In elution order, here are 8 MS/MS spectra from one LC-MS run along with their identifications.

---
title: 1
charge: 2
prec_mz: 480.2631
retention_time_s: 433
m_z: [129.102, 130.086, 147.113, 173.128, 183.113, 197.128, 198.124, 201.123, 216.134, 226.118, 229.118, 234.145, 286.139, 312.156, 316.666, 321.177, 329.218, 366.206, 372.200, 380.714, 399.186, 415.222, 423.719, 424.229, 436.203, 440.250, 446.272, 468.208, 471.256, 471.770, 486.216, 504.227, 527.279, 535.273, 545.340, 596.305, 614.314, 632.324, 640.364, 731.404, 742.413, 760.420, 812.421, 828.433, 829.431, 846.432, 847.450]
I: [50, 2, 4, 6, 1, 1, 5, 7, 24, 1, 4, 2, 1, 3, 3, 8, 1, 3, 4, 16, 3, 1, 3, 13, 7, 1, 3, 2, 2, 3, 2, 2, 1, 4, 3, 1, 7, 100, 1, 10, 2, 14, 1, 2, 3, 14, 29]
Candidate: IDGEVGNKK, high
Marked peaks: y1-18 at 129.102, y1-17 at 130.086, y1 at 147.113, a2 at 201.123, b2 at 229.118, b3 at 286.139, y7(2+) at 366.206, y8(2+) at 423.719, y4 at 446.272, p-18(2+) at 471.256, y5 at 545.340, y7 at 731.404, y8 at 846.432
Probably co-isolated: ISKPVDSSK, 2+, precursor 480.77. Ions: y2 at 234.145, y3 at 321.177, b3 at 329.218, y4 at 436.203, y5 at 535.273, y6 at 632.324, b6 at 640.364, y7 at 760.420, y8 at 847.450

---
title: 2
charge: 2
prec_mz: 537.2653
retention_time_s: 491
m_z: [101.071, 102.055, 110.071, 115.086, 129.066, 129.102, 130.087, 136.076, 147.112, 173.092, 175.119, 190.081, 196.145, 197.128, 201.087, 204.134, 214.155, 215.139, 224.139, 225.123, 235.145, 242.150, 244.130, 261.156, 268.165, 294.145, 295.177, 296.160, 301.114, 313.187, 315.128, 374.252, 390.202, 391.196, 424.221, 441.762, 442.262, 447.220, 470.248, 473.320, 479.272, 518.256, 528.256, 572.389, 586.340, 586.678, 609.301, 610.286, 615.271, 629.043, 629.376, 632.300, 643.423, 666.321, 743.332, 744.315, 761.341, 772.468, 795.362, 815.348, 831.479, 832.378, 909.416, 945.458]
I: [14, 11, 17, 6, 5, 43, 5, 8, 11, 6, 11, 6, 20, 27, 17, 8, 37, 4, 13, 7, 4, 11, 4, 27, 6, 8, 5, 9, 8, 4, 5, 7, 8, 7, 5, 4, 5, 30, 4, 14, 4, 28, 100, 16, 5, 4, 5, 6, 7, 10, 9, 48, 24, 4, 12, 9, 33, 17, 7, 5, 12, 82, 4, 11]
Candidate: QLAENAGEGGK, very high
Marked peaks: a1 at 101.071, immonium E at 102.055, internal AG at 129.066, y1-18 at 129.102, y1-17 at 130.087, y1 at 147.112, internal AE-28 at 173.092, internal AE at 201.087, y2 at 204.134, a2 at 214.155, b2-18 at 224.139, b2-17 at 225.123, b2 at 242.150, y3-17 at 244.130, y3 at 261.156, b3-18 at 295.177, b3-17 at 296.160, internal GEGG at 301.114, b3 at 313.187, internal AEN at 315.128, y4 at 390.202, b4-18 at 424.221, y5 at 447.220, y6 at 518.256, p-18(2+) at 528.256, b6-18 at 609.301, b6-17 at 610.286, y7-17 at 615.271, y7 at 632.300, b7-18 at 666.321, y8-18 at 743.332, y8-17 at 744.315, y8 at 761.341, b8-18 at 795.362, y9-17 at 815.348, y9 at 832.378, y10 at 945.458

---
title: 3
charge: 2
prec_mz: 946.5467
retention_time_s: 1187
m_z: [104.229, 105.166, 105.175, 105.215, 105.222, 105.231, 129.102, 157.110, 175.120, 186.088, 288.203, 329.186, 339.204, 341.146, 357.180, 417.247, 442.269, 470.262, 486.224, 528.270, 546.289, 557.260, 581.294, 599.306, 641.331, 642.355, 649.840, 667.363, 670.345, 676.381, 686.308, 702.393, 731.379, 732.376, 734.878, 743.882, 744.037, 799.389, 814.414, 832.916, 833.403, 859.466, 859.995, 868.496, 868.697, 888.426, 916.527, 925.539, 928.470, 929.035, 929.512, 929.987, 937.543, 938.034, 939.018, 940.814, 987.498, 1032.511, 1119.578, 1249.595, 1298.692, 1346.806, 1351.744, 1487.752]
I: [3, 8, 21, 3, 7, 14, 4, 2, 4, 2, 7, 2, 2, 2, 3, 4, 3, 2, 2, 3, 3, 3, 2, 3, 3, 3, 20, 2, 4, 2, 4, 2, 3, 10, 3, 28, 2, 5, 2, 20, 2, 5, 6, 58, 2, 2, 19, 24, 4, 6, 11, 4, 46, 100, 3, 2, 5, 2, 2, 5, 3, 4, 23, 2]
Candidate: VVSSVLAHAGLRREELR, high
Marked peaks: y1-18 at 157.110, y1 at 175.120, y2 at 288.203, y3 at 417.247, y4 at 546.289, y5 at 702.393, p-18(2+) at 937.543, p-17(2+) at 938.034, b13 at 1346.806

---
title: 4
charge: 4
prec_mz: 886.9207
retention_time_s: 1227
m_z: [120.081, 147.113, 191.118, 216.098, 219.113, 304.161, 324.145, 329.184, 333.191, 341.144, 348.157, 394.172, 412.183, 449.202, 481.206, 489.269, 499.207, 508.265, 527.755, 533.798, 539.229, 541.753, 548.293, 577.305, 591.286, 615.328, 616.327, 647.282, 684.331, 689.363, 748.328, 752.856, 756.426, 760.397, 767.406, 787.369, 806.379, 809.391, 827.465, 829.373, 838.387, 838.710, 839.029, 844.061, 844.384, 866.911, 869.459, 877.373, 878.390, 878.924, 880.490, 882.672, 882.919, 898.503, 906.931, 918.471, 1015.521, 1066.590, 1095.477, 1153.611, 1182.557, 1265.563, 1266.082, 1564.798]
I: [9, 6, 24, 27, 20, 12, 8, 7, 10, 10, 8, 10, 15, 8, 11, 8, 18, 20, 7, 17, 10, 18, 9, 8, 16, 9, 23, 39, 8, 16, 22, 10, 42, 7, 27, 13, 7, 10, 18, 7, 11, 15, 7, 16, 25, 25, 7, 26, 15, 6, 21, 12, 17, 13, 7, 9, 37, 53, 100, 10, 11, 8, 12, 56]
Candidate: TERTQSAGNHVWHIDPDKGNDGNPGTAPSTAWK, high
Marked peaks: y1 at 147.113, internal SAG at 216.098, y2 at 333.191, y10(2+) at 508.265, b10(2+) at 541.753, b11(2+) at 591.286, b12(2+) at 684.331, y6 at 689.363, b13(2+) at 752.856, y7 at 760.397, b14(2+) at 809.391, b23(3+) at 844.061, b15(2+) at 866.911, p-17(4+) at 882.672, p-17(4+) 13C at 882.919, y18(2+) at 906.931, y9 at 918.471, y10 at 1015.521, y22(2+) at 1182.557

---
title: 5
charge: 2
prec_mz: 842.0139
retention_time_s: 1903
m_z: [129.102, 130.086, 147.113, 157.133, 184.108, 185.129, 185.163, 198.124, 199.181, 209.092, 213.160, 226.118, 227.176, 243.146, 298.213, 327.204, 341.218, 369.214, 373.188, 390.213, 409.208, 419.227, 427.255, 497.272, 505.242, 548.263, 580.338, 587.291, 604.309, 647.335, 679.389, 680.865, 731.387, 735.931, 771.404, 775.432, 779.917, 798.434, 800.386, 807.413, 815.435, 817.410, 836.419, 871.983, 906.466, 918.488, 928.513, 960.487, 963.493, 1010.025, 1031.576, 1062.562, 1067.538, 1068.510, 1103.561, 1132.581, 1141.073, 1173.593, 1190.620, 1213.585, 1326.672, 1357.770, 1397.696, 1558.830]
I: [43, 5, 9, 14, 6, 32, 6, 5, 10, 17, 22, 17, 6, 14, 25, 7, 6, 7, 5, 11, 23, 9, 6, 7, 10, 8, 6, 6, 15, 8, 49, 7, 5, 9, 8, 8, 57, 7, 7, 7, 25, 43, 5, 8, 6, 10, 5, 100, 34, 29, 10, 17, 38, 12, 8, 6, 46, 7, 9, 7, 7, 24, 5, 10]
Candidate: VLIPTKLSDVAANTLK, high
Marked peaks: y1-18 at 129.102, y1-17 at 130.086, y1 at 147.113, a2 at 185.163, b2 at 213.160, y11(2+) at 580.338, y13(2+) at 679.389, y14(2+) at 735.931, y9 at 918.488, y10 at 1031.576, y13 at 1357.770
Probably co-isolated: IALIEYKDGEKSYILAPTGLQVGMKVESGQK, 4+, precursor 842.21. Ions: b2 at 185.129, b3 at 298.213, y4 at 419.227, y6 at 647.335, y7 at 775.432, y8 at 906.466, y9 at 963.493, y10 at 1062.562, y11 at 1190.620, y15 at 1558.830

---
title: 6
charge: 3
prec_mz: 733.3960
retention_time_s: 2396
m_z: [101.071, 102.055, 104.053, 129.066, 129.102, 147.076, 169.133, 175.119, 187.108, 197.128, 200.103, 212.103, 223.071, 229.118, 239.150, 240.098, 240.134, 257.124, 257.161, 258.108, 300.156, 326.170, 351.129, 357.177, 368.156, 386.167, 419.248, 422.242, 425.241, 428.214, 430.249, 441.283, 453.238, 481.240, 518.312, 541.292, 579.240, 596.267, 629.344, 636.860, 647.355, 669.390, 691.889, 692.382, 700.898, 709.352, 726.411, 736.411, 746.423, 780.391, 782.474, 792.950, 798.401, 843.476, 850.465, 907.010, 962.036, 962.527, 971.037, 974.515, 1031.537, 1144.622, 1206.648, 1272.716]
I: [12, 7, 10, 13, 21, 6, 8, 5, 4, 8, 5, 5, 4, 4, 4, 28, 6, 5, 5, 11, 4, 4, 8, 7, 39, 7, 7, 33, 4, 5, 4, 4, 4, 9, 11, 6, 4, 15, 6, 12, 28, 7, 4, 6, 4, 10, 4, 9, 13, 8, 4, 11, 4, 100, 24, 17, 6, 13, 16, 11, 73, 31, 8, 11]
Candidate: EQQLDLAQKIGMPVEVIMR, very high
Marked peaks: immonium Q at 101.071, a1 at 102.055, immonium M at 104.053, internal PV-28 at 169.133, y1 at 175.119, internal PV at 197.128, internal AQ at 200.103, internal LD at 229.118, b2-18 at 240.098, internal QQ at 257.124, internal QK at 257.161, b2 at 258.108, internal DLA at 300.156, internal PVE at 326.170, internal QLD at 357.177, b3-18 at 368.156, b3 at 386.167, y3 at 419.248, y7(2+) at 422.242, internal PVEV at 425.241, internal DLAQ at 428.214, internal KIGM at 430.249, internal LAQK at 441.283, b4-18 at 481.240, y4 at 518.312, b5-18 at 596.267, y5-18 at 629.344, y11(2+) at 636.860, y5 at 647.355, y12-18(2+) at 691.889, y12-17(2+) at 692.382, y12(2+) at 700.898, b6-18 at 709.352, y13(2+) at 736.411, y6 at 746.423, b7-18 at 780.391, y14(2+) at 792.950, b7 at 798.401, y7 at 843.476, y15(2+) at 850.465, y16(2+) at 907.010, y17-18(2+) at 962.036, y17-17(2+) at 962.527, y17(2+) at 971.037, y8 at 974.515, y9 at 1031.537, y10 at 1144.622, b11-18 at 1206.648, y11 at 1272.716

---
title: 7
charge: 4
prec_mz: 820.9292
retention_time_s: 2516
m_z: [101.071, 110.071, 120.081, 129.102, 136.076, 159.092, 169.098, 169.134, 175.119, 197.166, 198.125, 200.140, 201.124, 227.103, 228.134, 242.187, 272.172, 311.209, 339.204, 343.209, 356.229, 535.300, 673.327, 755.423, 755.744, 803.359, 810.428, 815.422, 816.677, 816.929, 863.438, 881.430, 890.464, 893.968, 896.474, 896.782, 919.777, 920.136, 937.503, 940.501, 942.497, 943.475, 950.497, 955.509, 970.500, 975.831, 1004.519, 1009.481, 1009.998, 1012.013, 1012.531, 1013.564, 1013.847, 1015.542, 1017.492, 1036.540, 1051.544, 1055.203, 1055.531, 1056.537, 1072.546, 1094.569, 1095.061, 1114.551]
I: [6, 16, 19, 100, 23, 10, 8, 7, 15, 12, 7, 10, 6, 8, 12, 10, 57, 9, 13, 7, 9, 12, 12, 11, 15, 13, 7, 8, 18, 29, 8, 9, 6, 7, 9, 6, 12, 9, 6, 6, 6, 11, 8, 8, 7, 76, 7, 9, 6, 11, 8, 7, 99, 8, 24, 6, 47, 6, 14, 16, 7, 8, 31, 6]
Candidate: KINPAAVEVLLDNNRRMTLDFYGDNVFR, high
Marked peaks: immonium F at 120.081, immonium Y at 136.076, internal PA at 169.098, y1 at 175.119, internal IN-28 at 200.140, internal IN at 228.134, b2 at 242.187, b3-17 at 339.204, b3 at 356.229, y4 at 535.300, y16(3+) at 673.327, b20(3+) at 755.423, p-17(4+) at 816.677, p-17(4+) 13C at 816.929, y24(3+) at 943.475, y25(3+) at 975.831, y16(2+) at 1009.481, y26(3+) at 1013.847, y8 at 1017.492, y27(3+) at 1051.544, y18-18(2+) at 1114.551

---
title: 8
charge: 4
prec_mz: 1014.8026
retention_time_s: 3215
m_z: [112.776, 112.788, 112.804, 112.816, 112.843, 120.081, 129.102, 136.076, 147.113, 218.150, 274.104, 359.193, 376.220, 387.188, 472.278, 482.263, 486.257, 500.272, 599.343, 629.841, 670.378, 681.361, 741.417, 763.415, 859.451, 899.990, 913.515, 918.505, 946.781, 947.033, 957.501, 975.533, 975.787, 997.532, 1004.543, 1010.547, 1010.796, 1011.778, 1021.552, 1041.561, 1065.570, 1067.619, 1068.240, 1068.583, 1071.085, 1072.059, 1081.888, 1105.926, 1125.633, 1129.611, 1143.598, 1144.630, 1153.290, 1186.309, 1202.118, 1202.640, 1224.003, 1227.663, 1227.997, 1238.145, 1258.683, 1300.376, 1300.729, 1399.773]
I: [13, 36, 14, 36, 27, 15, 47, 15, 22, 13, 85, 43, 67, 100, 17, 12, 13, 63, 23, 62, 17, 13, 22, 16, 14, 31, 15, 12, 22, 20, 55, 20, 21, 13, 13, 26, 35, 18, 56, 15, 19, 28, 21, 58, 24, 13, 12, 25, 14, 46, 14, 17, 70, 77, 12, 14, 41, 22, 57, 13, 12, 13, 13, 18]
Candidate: SADIIVAAIGRPAFVTADFVKDGAVVVDVGINRVEDASAK, high
Marked peaks: immonium F at 120.081, y1-18 at 129.102, y1 at 147.113, y2 at 218.150, b3 at 274.104, y4-17 at 359.193, y4 at 376.220, b4 at 387.188, a5 at 472.278, b5-18 at 482.263, b5 at 500.272, b6 at 599.343, y12(2+) at 629.841, b7 at 670.378, y20(3+) at 681.361, b8 at 741.417, y22(3+) at 763.415, y18(2+) at 899.990, y19(2+) at 957.501, p-17(4+) at 1010.547, p-17(4+) 13C at 1010.796, y20(2+) at 1021.552, b11 at 1067.619, y31(3+) at 1068.240, y31(3+) 13C at 1068.583, y21(2+) at 1071.085, y32(3+) at 1105.926, b22(2+) at 1129.611, y22(2+) at 1144.630, y34(3+) at 1153.290, y35(3+) at 1186.309, y23(2+) at 1202.118, y36(3+) at 1224.003, b36(3+) at 1227.663, b36(3+) 13C at 1227.997, y12 at 1258.683, b28(2+) at 1399.773

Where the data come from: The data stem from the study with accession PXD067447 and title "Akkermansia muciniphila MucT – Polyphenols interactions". Organism: Akkermansia muciniphila ATCC BAA-835. Experimental condition: strain: MucT (ATCC BAA-835); material: cells; medium: basal medium; treatment: vehicle control; time: 21 h. The proteins underwent trypsin digestion. Tandem mass spectra were obtained on Orbitrap Exploris 480 by means of HCD fragmentation.